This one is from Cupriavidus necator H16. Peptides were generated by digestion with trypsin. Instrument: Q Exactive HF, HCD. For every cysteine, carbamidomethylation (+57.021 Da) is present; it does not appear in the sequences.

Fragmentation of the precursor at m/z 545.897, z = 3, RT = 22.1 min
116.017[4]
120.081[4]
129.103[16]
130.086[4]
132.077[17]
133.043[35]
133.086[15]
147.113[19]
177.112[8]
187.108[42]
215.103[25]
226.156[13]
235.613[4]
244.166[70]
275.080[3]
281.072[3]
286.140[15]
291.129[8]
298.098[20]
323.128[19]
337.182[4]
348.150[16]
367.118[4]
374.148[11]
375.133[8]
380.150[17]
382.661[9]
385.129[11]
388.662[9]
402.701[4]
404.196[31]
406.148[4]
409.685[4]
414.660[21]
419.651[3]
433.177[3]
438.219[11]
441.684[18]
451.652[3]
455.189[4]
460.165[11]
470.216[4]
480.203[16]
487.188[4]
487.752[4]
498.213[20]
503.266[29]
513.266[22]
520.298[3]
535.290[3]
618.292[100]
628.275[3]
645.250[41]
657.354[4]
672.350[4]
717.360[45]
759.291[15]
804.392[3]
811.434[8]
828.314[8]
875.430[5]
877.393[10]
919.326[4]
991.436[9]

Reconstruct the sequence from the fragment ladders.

Given a precursor m/z of 545.897 and a charge of 3+, the neutral mass equals 1634.669 Da.

y ions, from the C-terminus, starting at water plus a proton (19.018):
y1 147.113: +128.095 = K
y2 244.166: +97.053 = P
y3 404.196: +160.030 = C(+57.02)
y4 503.266: +99.070 = V
y5 618.292: +115.026 = D
y6 717.360: +99.068 = V
y7 877.393: +160.033 = C(+57.02)
y8 991.436: +114.043 = N
Taking the last y ion from MH+ leaves 644.24 = an unassigned stretch

The b series is read from the N-terminus and starts from a proton (1.007):
b2 298.098: +297.091 = maybe C(+57.02) + H; order not shown
b3 385.129: +87.031 = S
b4 498.213: +113.084 = L/I
b5 645.250: +147.037 = M(+15.99)
b6 759.291: +114.041 = N
b7 919.326: +160.035 = C(+57.02)

The steps fix (297.091 Da)SLM[+15.9949]NCVDVCPK, where a mass stands for residues that they leave open. Leu and Ile weigh the same, so both are written L.

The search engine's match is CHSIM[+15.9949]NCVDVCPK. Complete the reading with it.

C[+57.0215]H accounts for the 297.091 gap (calc. 297.090).
The peptide's calculated mass is 1634.667 Da.

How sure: 99%
Fragment ions: 129.10 y1-H2O, 130.09 y1-NH3, 133.04 a1, 147.11 y1, 187.11 int VD-CO, 215.10 int VD, 226.16 y2-H2O, 244.17 y2, 275.08 int NC, 298.10 b2, 323.13 b5++, 367.12 b3-H2O, 374.15 int NCV, 375.13 int CVD, 380.15 b6++, 385.13 b3, 404.20 y3, 451.65 b7-NH3++, 460.17 b7++, 470.22 a4, 480.20 b4-H2O, 498.21 b4, 503.27 y4, 618.29 y5, 645.25 b5, 717.36 y6, 759.29 b6, 877.39 y7, 919.33 b7, 991.44 y8